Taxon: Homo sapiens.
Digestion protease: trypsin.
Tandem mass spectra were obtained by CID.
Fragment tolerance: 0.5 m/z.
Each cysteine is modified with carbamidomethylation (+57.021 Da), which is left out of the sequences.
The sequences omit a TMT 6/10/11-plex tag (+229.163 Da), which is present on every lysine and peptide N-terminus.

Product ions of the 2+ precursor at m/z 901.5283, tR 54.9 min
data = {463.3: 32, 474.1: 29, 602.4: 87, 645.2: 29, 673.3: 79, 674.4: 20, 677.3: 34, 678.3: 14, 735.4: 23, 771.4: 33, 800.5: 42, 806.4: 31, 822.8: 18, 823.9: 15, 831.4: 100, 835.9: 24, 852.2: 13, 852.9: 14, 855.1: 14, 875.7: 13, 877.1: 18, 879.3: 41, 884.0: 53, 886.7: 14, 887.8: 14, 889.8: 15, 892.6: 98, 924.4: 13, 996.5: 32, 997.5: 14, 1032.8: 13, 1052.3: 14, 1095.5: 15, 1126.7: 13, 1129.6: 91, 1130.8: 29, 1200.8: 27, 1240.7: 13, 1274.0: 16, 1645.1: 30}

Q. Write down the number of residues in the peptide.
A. 12 residues long.

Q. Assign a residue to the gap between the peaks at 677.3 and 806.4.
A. The observed gap, 129.1, agrees with the residue mass of glutamate (E), 129.0.

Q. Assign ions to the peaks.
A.
mz,ion
463.3,y2 +SK
677.3,y4 +TI
806.4,y5 +E
1032.8,y7 +LL
1129.6,y8 +P
1200.8,y9 +A
474.1,b2 +DE
602.4,b3 +Q
673.3,b4 +A
996.5,b7 +PLL
645.2,a4
892.6,prec-H2O(2+)
674.4,b4+i
678.3,y4+i
997.5,b7+i
1130.8,y8+i

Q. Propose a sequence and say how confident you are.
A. DEQAPLLETISK, probability 99%

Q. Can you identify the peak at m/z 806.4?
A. Peak at m/z 806.4, assigned y5: the last 5 residues (ETISK), charge 1+.

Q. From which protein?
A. Glutamate-rich protein 5 (ERICH5, Q6P6B1), residues 212 to 223.